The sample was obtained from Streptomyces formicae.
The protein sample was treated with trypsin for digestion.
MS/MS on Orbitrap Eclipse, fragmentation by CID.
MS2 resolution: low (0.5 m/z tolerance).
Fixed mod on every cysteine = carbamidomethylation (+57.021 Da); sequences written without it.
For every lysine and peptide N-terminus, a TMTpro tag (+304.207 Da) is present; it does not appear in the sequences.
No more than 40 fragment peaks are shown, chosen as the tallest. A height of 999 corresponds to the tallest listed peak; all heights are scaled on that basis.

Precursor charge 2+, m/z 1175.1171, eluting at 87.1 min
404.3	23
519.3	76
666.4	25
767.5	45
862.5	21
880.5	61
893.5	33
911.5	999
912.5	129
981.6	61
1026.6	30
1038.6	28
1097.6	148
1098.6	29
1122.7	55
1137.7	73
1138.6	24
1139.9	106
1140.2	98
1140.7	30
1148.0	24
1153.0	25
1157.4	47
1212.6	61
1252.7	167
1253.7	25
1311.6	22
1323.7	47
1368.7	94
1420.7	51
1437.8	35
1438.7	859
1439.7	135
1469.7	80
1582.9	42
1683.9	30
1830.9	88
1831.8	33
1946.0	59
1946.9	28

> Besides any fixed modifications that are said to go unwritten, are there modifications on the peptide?
No.

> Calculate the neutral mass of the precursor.
The expression (m/z − 1.00728) × 2 evaluates to 2348.220 Da.

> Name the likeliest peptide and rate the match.
1) VDFTLTGVDADPSGPVALDR (0.99)

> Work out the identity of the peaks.
b1: 404.3
b2: 519.3
b3: 666.4
b4: 767.5
b5-H2O: 862.5
b5: 880.5
y9-H2O: 893.5
y9: 911.5
y9 M+1: 912.5
b6: 981.6
y10: 1026.6
b7: 1038.6
y11: 1097.6
y11 M+1: 1098.6
b8: 1137.7
b8 M+1: 1138.6
y12: 1212.6
b9: 1252.7
b9 M+1: 1253.7
y13: 1311.6
b10: 1323.7
y14: 1368.7
b11-H2O: 1420.7
b11: 1438.7
b11 M+1: 1439.7
y15: 1469.7
y16: 1582.9
y17: 1683.9
y18: 1830.9
y18 M+1: 1831.8
y19: 1946.0

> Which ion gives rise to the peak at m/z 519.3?
The ion at m/z 519.3 is b2, corresponding to the first 2 residues (VD), charge 1+.

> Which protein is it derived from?
Alpha-N-acetylglucosaminidase (KY5_2214, A0A291Q6K1), residues 780 to 799.

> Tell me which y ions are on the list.
y9, y10, y11, y12, y13, y14, y15, y16, y17, y18 and y19.